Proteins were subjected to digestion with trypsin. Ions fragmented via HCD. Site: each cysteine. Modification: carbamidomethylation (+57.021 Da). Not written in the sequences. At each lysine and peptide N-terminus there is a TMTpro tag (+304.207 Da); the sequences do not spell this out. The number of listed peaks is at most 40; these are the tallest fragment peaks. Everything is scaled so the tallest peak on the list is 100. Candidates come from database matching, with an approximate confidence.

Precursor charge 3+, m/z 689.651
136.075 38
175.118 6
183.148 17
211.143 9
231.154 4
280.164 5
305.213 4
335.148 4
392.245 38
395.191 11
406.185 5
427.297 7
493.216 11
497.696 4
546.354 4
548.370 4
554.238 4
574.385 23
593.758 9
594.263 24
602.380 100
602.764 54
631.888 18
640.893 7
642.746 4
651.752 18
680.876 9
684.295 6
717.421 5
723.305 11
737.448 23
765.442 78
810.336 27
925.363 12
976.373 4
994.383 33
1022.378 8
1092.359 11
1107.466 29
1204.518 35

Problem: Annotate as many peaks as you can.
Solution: 175.12: y(1) +R, 335.15: y(2) +C, 406.19: y(3) +A, 493.22: y(4) +S, 594.26: y(5) +T, 723.31: y(6) +E, 810.34: y(7) +S, 925.36: y(8) +D, 1092.36: y(9) +S(ph), 651.75: y(11)^2 +PL, 392.25: b(1) +S, 602.38: b(3) +PI, 765.44: b(4) +Y, 994.38: y(9)-H3PO4, 497.70: y(9)-H3PO4^2, 1107.47: y(10)-H3PO4, 554.24: y(10)-H3PO4^2, 1204.52: y(11)-H3PO4, 602.76: y(11)-H3PO4^2, 642.75: y(11)-H2O^2, 684.30: y(12)-H3PO4^2, 574.39: a(3), 737.45: a(4), 183.15: internal-PI-CO, 211.14: internal-PI, 136.08: Y immonium, 305.21: tag ion

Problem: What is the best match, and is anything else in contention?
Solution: SPIYPLS(ph)DSETSACR (secure, 99%)

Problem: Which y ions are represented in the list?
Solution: y1, y2, y3, y4, y5, y6, y7, y8, y9 and y11.

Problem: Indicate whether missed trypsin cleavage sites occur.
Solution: No missed sites.